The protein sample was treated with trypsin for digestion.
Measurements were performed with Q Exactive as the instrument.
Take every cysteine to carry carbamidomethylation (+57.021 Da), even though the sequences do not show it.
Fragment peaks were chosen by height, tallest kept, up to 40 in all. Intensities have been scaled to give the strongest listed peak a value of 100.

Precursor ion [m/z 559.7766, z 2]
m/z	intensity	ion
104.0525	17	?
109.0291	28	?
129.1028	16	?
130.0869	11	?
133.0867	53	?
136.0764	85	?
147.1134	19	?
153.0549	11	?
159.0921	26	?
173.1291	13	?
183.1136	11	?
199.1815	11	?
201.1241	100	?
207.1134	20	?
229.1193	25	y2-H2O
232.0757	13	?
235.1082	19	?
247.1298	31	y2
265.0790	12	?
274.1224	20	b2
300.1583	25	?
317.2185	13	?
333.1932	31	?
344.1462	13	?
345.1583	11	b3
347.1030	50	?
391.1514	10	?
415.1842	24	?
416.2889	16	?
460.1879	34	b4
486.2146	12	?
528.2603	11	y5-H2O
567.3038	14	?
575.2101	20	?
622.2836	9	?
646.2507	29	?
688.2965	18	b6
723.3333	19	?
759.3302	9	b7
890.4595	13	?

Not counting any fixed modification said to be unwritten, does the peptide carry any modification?
No, nothing to report.

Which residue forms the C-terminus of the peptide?
Aspartate (D)

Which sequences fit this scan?
ICADLDALLD
Reliability: 0.99
Other possibilities: none close

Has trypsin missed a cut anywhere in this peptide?
None present.

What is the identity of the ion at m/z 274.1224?
m/z 274.1224 corresponds to b2, i.e. the first 2 residues (IC), charge 1+.

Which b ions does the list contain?
b2, b3, b4, b6 and b7.